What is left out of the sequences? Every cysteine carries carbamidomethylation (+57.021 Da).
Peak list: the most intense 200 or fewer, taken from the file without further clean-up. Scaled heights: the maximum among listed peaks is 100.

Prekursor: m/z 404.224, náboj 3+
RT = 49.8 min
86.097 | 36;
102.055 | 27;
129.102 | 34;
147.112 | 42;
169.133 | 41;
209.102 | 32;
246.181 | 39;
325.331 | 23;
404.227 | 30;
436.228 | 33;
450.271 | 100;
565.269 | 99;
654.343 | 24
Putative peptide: AHGLGEPVGFVK, near certain
Modifications: none | Elemental formula: C56H87N15O15 | Theoretical neutral mass: 1209.6506 Da | Matched intensity: 79% | Bonds covered: 6 of 11 | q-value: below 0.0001 | From protein: Dihydrolipoyl dehydrogenase (lpdA, A0ACD4B9U1) | Location: 386-397 | Neutral mass: 1209.650 Da | Order not shown by the fragments: A1-H2, G3-G5, P7-V8, G9-F10
Ion assignments:
imm. L/I	86.097
imm. E	102.055
y1-H2O	129.102
y1	147.112
b2	209.102
y2	246.181
b5	436.228
y4	450.271
b6	565.269

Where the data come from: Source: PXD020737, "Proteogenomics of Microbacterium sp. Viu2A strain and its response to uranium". Sampled organism(s): Microbacterium sp. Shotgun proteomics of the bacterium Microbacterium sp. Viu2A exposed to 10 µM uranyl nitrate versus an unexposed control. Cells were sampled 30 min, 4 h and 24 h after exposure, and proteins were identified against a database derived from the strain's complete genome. The sample: strain: Viu2A. Cleaved with trypsin. The mass spectrometer used for acquisition was Q Exactive HF.